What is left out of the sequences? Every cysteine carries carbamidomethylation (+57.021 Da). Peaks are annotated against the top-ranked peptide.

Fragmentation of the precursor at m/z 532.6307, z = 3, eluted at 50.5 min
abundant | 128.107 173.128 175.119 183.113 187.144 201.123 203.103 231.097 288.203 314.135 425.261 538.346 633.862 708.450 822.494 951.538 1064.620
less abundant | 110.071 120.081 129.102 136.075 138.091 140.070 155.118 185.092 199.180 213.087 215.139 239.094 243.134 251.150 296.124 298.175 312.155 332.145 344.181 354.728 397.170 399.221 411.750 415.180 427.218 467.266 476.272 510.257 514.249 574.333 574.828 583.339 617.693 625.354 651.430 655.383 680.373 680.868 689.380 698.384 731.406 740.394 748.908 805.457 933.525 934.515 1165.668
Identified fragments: y8 (951.538), y7 (822.494), y3 (425.261), a2 (173.128), y4 (538.346), y6 (708.450), b2 (201.123), int. TT (203.103), b2-H2O (183.113), y9 (1064.620), int. TE (231.097), y2 (288.203), y1 (175.119), int. TET-H2O (314.135), y11^2+ (633.862), int. TL-CO (187.144), y10^2+ (583.339), y12^2+ (698.384), int. TT-H2O (185.092), y12-H2O^2+ (689.380), y8-NH3 (934.515), int. TE-H2O (213.087), y8-H2O^2+ (467.266), b3-H2O (312.155), int. TL (215.139), int. TET (332.145), y13^2+ (748.908), int. IH (251.150), y5 (651.430), y10 (1165.668), y7^2+ (411.750), y11-NH3^2+ (625.354), y8^2+ (476.272), immonium H (110.071), int. LE (243.134), y10-NH3^2+ (574.828), y8-H2O (933.525), y6^2+ (354.728), b5-H2O (514.249), y13-NH3^2+ (740.394), int. TLE (344.181), y10-H2O^2+ (574.333)
Top hit: VTETTLENGLIHLR [firm]
Mods: none; Formula: C69H118N20O23; Bonds covered: 13 of 13; Taxon: Homo sapiens; Observed mass: 1594.870 Da

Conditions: This one is from Homo sapiens. Acquired with HCD fragmentation.